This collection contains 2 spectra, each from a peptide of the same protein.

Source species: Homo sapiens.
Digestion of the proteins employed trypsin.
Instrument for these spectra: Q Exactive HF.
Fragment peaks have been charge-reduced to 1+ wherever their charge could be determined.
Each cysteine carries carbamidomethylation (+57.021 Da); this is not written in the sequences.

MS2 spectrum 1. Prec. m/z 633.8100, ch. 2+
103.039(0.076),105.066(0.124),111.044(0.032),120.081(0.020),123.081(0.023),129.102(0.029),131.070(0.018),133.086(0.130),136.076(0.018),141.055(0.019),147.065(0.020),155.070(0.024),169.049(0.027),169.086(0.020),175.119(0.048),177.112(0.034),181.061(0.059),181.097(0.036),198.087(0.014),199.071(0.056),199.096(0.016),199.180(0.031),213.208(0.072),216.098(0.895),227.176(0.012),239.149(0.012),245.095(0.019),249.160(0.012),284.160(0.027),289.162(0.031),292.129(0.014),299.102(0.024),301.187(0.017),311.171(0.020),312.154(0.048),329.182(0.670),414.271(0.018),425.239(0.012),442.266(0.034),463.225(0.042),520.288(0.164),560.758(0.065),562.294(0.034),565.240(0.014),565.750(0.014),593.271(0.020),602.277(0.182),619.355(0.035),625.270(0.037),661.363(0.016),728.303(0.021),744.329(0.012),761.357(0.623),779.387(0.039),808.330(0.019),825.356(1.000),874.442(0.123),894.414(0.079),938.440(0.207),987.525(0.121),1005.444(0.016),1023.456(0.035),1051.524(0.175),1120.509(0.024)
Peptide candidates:
1. SQLLPYM[Oxidation]ENR - 99%
What each peak is: imm Y = 136.08, y1 = 175.12, b2-H2O = 198.09, b2-NH3 = 199.07, internal LL-CO = 199.18, b2 = 216.10, internal LL = 227.18, y2 = 289.16, a3 = 301.19, b3-H2O = 311.17, b3-NH3 = 312.15, b3 = 329.18, a4 = 414.27, b4-NH3 = 425.24, b4 = 442.27, y4 = 565.24, y5 = 728.30, y6-CH4SO = 761.36, y6-NH3 = 808.33, y6 = 825.36, y7-CH4SO = 874.44, y7 = 938.44, y8-CH4SO = 987.53, y8 = 1051.52

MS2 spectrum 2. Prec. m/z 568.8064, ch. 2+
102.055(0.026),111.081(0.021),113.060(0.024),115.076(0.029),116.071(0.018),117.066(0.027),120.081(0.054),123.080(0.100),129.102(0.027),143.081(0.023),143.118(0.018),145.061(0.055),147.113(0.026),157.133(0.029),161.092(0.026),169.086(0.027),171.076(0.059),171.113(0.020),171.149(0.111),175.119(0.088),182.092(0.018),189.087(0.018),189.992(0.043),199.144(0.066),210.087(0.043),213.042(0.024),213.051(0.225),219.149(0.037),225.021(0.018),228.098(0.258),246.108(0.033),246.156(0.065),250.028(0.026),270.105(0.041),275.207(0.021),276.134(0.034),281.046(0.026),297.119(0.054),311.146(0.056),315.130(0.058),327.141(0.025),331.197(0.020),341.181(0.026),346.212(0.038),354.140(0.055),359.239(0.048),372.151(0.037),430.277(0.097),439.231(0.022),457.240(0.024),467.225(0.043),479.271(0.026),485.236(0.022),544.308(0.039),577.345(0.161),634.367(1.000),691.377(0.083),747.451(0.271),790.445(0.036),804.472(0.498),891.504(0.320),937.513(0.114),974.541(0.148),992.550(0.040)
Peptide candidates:
1. GSTSGIGFAIAR - 99%
What each peak is: a2 = 117.07, imm F = 120.08, internal GI-CO = 143.12, b2 = 145.06, internal ST-CO = 161.09, internal ST-H2O = 171.08, internal GI = 171.11, y1 = 175.12, internal ST = 189.09, b3-H2O = 228.10, b3 = 246.11, y2 = 246.16, internal GFA = 276.13, b4-H2O = 315.13, y3 = 359.24, b5-H2O = 372.15, y4 = 430.28, b6-H2O = 485.24, y5 = 577.35, y6 = 634.37, y7 = 747.45, y8 = 804.47, y9 = 891.50, y10-H2O = 974.54, y10 = 992.55

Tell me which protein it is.
Dehydrogenase/reductase SDR family member 2, mitochondrial (DHRS2, Q13268).

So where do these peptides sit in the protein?
GSTSGIGFAIAR (43-54), SQLLPYMENR (154-163).

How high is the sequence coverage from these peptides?
22 of 280 residues, which is 8%.